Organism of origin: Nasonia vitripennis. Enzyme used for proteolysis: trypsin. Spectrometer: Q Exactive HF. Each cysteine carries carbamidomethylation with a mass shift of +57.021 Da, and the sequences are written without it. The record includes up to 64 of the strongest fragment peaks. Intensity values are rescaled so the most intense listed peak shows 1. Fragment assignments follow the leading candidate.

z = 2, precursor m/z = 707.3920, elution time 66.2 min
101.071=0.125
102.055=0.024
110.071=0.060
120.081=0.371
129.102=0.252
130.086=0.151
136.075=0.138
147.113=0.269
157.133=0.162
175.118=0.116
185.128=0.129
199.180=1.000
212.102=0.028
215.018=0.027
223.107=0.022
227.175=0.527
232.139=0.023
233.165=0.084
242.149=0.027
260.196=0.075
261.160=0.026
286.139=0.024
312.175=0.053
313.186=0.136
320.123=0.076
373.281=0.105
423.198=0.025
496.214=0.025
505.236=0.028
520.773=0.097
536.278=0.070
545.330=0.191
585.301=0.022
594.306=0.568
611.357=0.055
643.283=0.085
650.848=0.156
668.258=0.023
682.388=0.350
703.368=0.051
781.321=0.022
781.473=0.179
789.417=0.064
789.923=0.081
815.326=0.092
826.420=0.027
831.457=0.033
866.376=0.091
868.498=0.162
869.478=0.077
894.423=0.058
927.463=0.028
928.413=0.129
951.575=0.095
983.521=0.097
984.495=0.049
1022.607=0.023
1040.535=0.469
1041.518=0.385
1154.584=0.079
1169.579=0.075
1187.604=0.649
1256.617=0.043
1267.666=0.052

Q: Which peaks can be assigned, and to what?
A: immonium H at 110.071, immonium F at 120.081, y1-H2O at 129.102, y1-NH3 at 130.086, y1 at 147.113, a2 at 199.180, b2 at 227.175, int LF-CO at 233.165, y2 at 260.196, int LF at 261.160, int GDL at 286.139, int FGD at 320.123, y3 at 373.281, int HGDL at 423.198, y10++ at 520.773, y5 at 545.330, y11-H2O++ at 585.301, y11++ at 594.306, y12++ at 650.848, y6 at 682.388, y9 at 983.521, y10 at 1040.535, b11 at 1154.584, y11 at 1187.604, b12 at 1267.666

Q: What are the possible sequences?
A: LLFGDSVHGDLLK
Estimated probability: 99%

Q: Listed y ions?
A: y1, y2, y3, y5, y6, y9, y10, y11 and y12.